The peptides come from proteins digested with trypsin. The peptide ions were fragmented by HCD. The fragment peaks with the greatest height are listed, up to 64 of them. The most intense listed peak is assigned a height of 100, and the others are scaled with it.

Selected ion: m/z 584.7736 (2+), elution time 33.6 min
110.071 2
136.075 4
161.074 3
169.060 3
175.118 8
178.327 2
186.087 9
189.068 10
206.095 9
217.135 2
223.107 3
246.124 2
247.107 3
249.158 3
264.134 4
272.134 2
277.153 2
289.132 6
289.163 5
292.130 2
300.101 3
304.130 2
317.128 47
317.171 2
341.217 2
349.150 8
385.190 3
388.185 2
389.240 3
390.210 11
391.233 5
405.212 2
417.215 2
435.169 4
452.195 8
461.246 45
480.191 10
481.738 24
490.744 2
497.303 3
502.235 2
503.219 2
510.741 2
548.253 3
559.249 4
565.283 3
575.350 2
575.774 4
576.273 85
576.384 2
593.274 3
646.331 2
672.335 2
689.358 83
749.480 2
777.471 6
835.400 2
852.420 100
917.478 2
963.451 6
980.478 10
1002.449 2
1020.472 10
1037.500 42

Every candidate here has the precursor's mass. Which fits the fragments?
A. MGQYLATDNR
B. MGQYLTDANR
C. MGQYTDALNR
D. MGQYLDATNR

(D)

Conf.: 0.99
Peak assignments: 175.118 -> y1, 289.163 -> y2, 390.210 -> y3, 461.246 -> y4, 576.273 -> y5, 689.358 -> y6, 852.420 -> y7, 980.478 -> y8, 490.744 -> y8^2+, 1037.500 -> y9, 189.068 -> b2, 317.128 -> b3, 480.191 -> b4, 593.274 -> b5, 272.134 -> y2-NH3, 559.249 -> y5-NH3, 672.335 -> y6-NH3, 835.400 -> y7-NH3, 963.451 -> y8-NH3, 481.738 -> y8-H2O^2+, 1020.472 -> y9-NH3, 510.741 -> y9-NH3^2+, 300.101 -> b3-NH3, 161.074 -> a2, 289.132 -> a3, 452.195 -> a4, 565.283 -> a5, 575.774 -> p-H2O^2+, 186.087 -> GQ internal, 249.158 -> YL-CO internal, 264.134 -> QY-CO internal, 277.153 -> YL internal, 292.130 -> QY internal, 349.150 -> GQY internal, 405.212 -> QYL internal, 136.075 -> imm. Y